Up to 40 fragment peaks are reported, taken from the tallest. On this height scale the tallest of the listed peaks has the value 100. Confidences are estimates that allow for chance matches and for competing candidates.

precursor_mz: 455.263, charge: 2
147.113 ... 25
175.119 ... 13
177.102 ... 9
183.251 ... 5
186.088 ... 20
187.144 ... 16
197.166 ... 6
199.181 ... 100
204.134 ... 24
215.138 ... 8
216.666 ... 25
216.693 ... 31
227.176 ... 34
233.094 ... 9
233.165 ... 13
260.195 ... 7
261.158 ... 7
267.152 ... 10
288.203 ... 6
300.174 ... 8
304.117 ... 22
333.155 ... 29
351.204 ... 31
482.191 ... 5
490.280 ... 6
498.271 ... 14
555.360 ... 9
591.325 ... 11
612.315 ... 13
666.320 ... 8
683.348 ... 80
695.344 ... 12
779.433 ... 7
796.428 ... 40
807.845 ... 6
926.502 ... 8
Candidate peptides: {"ILANFFGK": "99%"}
Chemical formula: C45H68N10O10; Calculated monoisotopic mass: 908.5120 Da; Explained intensity: 61%; Backbone bonds with an ion: 7 of 7
Fragment matches: 147.113 = y1 | 186.088 = internal AN | 199.181 = a2 | 204.134 = y2 | 227.176 = b2 | 333.155 = internal ANF | 351.204 = y3 | 498.271 = y4 | 612.315 = y5 | 666.320 = y6-NH3 | 683.348 = y6 | 796.428 = y7

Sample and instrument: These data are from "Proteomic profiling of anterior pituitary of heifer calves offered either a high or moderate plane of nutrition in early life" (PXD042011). organism=Bos taurus. Recorded for this sample: material: anterior pituitary; time: 21 weeks of age. Peptides were generated by digestion with trypsin. Spectra from Q Exactive HF, fragmentation method HCD.